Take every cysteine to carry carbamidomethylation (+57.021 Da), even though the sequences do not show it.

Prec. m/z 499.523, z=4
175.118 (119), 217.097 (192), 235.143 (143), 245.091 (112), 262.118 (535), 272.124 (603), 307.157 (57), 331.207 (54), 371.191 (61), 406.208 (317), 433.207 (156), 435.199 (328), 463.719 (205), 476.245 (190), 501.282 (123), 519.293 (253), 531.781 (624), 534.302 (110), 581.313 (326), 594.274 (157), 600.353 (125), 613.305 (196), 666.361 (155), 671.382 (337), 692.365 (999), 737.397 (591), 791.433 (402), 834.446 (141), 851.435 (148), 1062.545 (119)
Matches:
#1 AKGFPVAYVGDVVGTGSSRK (prob. 0.90)
Modifications: none
Molecular formula: C89H143N25O27
Monoisotopic mass: 1994.0585 Da
From protein: Aconitate hydratase B (acnB, Q88KF1)
Observed mass: 1994.063 Da
Fragment assignments: int VGD at 272.124 | int VGDV at 371.191 | b_5 at 501.282 | y_11++ at 531.781 | y_5 at 534.302 | y_12++ at 581.313 | b_6 at 600.353 | b_7 at 671.382 | y_7 at 692.365 | y_8 at 791.433 | b_8 at 834.446 | y_11 at 1062.545
Probable co-eluting peptide: FNAFIMQK [z=2] - b_2 at 262.118 | y_3 at 406.208 | y_4 at 519.293 | y_5 at 666.361 | y_6 at 737.397

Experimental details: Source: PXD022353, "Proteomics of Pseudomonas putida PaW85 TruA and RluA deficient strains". The sample originates from Pseudomonas putida KT2440. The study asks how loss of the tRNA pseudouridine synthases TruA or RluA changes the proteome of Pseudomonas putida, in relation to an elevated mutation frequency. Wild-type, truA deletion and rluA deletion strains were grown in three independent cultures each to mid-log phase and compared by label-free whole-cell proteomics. Recorded for this sample: strain: PaW85 (KT2440 isogenic); material: whole cells; genotype: rluA deletion; medium: M9 glucose + casamino acids; time: mid-log phase. The peptides result from digestion with trypsin. Acquired on LTQ Orbitrap XL.